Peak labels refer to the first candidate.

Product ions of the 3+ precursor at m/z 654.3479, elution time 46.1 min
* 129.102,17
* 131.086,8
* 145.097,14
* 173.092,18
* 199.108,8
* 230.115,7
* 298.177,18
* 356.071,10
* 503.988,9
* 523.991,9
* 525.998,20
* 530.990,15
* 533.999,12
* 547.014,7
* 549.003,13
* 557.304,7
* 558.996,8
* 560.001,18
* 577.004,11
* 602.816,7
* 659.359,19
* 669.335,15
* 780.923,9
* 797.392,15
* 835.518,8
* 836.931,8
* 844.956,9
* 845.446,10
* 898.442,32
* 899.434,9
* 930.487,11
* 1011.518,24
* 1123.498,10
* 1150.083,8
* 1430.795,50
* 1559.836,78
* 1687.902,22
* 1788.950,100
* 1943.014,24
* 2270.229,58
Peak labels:
m/z 602.816: y11²⁺
m/z 659.359: y12²⁺ +I
m/z 1430.795: y13 +I
m/z 1559.836: y14 +E
m/z 1687.902: y15 +Q
m/z 1788.950: y16 +T
m/z 930.487: y17²⁺ +A
m/z 173.092: b2 +TA
m/z 230.115: y4-NH3²⁺
m/z 145.097: a2
Interpretation: TATQEIIIRDGSLSRSDV (90%)
Elemental formula: C81H141N25O31
Bonds covered: 7 of 17
Protein match: WD repeat and coiled-coil-containing protein (WDCP, Q9H6R7)
Protein's organism: Homo sapiens
Measured neutral mass: 1960.022 Da
Order taken from the database: I8-V18

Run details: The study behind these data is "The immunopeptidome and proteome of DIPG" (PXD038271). Material from Homo sapiens was analysed. Keep in mind that nobody digested this sample with a protease before measuring it.